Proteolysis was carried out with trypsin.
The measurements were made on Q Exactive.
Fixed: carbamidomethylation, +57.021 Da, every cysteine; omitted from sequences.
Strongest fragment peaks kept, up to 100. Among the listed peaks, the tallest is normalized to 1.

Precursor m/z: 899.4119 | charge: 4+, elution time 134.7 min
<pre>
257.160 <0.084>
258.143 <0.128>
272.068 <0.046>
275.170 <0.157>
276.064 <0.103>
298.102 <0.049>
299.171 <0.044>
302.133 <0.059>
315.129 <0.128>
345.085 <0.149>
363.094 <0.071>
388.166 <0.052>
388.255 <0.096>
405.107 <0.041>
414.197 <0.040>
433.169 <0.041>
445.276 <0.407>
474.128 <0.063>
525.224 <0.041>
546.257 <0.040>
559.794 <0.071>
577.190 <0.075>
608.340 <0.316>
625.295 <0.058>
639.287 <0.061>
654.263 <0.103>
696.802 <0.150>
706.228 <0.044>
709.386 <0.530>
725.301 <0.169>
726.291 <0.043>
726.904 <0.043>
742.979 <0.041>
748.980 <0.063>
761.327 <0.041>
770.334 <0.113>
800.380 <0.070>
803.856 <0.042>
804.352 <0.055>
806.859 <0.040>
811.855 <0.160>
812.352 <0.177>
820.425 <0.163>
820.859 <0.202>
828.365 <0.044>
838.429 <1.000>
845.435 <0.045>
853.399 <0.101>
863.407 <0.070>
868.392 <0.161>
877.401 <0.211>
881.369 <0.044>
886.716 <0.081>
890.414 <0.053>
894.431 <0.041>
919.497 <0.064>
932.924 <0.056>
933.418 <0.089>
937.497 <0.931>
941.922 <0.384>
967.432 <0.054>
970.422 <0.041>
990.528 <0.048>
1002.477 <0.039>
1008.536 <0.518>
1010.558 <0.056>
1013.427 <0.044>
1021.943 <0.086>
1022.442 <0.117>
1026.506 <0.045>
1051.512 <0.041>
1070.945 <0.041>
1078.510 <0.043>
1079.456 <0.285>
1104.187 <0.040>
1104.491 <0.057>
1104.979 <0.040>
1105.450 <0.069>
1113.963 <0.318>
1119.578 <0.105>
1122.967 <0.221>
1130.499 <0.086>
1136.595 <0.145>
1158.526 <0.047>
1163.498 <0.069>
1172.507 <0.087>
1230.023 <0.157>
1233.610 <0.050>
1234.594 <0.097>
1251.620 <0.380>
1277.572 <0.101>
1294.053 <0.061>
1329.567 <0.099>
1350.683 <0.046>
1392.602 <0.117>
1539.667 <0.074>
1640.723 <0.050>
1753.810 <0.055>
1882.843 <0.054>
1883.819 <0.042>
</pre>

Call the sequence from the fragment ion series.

The neutral mass is 3593.618 Da for the 4+ precursor at m/z 899.4119.

Reading the y ions from the C-terminus, with water plus a proton (19.018) as the start:
y2 275.170: +256.152 = perhaps K + Q (order unknown)
y3 388.255: +113.085 = L/I
y4 445.276: +57.021 = G
y5 608.340: +163.064 = Y
y6 709.386: +101.046 = T
y7 838.429: +129.043 = E
y8 937.497: +99.068 = V
y9 1008.536: +71.039 = A
y10 1136.595: +128.059 = Q
y11 1251.620: +115.025 = D
y12 1350.683: +99.063 = V
Step from the last y ion to MH+: 2243.94 = a stretch that the mass alone does not identify

From a start of one proton (1.007), the b ions read from the N-terminal end:
b? 388.166: +387.159 = a stretch that the mass alone does not identify
b? 525.224: +137.058 = H
b? 654.263: +129.039 = E
b? 725.301: +71.038 = A
b? 853.399: +128.098 = K
b? 967.432: +114.033 = N
b? 1130.499: +163.067 = Y
b? 1277.572: +147.073 = F
b? 1392.602: +115.030 = D
b? 1539.667: +147.065 = F
b? 1640.723: +101.056 = T
b? 1753.810: +113.087 = L/I
b? 1882.843: +129.033 = E

Given the precursor mass, the b ion at 1882.843 and the y ion at 1350.683 break bonds that are 362.11 apart: a stretch that the mass alone does not identify

That gives (387.159 Da)HEAKNYFDFTLE(362.11 Da)VDQAVETYGL(256.152 Da); these steps do not settle the rest. Read L as L or I.

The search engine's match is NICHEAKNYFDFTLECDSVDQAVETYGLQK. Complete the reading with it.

387.159 = NIC[Carbamidomethyl] (calculated 387.158)
362.11 = C[Carbamidomethyl]DS (calculated 362.090)
256.152 = QK (calculated 256.154)
Total: 3593.608 Da calculated, 3593.618 Da from the precursor.

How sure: 99%
What each peak is: 838.429 is y7, 937.497 is y8, 709.386 is y6, 1008.536 is y9, 445.276 is y4, 941.922 is b15 2+, 1251.620 is y11, 1113.963 is b18-H2O 2+, 608.340 is y5, 1079.456 is b17 2+, 1122.967 is b18 2+, 877.401 is b14 2+, 820.859 is b13 2+, 812.352 is b13-NH3 2+, 725.301 is b6, 820.425 is y7-H2O, 868.392 is b14-H2O 2+, 811.855 is b13-H2O 2+, 1230.023 is b20 2+, 275.170 is y2, 696.802 is b11 2+, 345.085 is int CDS-H2O, 1136.595 is y10, 315.129 is int DQA, 258.143 is y2-NH3, 1392.602 is b11, 1022.442 is b16 2+ isotope, 770.334 is b12 2+, 1119.578 is y10-NH3, 276.064 is int CD, 654.263 is b5, 853.399 is b7, 1277.572 is b10, 1329.567 is b22 2+, 1234.594 is y11-NH3, 388.255 is y3, 933.418 is b15-NH3 2+, 1172.507 is b19 2+, 1130.499 is b9, 1021.943 is b16 2+, 257.160 is y2-H2O, 886.716 is b22 3+, 1539.667 is b12, 559.794 is y10-H2O 2+, 363.094 is int CDS, 1163.498 is b19-H2O 2+, 919.497 is y8-H2O, 748.980 is b18 3+, 1294.053 is b21 2+, 639.287 is b10 2+, 302.133 is int DSV, 932.924 is b15-H2O 2+, 1753.810 is b14, 967.432 is b8, 1882.843 is b15, 388.166 is b3, 1233.610 is y11-H2O, 1640.723 is b13, 990.528 is y9-H2O, 1350.683 is y12, 299.171 is int QAV, 1013.427 is b16-NH3 2+, 405.107 is int ECD, 1070.945 is b17-NH3 2+, 761.327 is b12-H2O 2+, 525.224 is b4, 414.197 is int VDQA